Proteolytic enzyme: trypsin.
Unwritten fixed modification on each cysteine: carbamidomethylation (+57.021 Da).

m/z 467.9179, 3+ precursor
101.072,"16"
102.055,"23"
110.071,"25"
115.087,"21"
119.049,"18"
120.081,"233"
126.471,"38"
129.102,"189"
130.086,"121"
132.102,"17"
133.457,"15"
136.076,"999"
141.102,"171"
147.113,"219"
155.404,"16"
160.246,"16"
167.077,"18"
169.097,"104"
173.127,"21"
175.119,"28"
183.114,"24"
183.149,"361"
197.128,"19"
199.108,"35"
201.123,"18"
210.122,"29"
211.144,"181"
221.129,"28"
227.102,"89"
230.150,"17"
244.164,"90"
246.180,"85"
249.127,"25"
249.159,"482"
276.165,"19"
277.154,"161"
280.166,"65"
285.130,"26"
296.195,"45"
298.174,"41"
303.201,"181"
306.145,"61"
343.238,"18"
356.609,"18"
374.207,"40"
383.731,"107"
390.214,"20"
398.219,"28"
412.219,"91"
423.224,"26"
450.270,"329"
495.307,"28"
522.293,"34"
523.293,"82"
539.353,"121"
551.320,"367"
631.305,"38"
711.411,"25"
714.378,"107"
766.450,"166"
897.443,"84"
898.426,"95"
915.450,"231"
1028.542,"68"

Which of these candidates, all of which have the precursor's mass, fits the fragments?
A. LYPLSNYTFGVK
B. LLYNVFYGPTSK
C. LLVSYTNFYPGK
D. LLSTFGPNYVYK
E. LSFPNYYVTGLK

A, i.e. LYPLSNYTFGVK. How many b and y ions match? 11 for A, 1 for B, 1 for C, 1 for D and 2 for E.

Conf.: very strong, 99%
Labelled peaks:
136.076: imm. Y
249.159: a2
551.320: y5
183.149: internal PL-28
450.270: y4
120.081: imm. F
915.450: y8
147.113: y1
129.102: y1-18
211.144: internal PL
303.201: y3
277.154: b2
130.086: y1-17
714.378: y6
898.426: y8-17
412.219: internal PLSN
246.180: y2
897.443: y8-18
1028.542: y9
280.166: internal PLS-18
306.145: internal TFG
298.174: internal PLS
374.207: b3
183.114: internal LS-18
173.127: internal LS-28
276.165: y5^2+
201.123: internal LS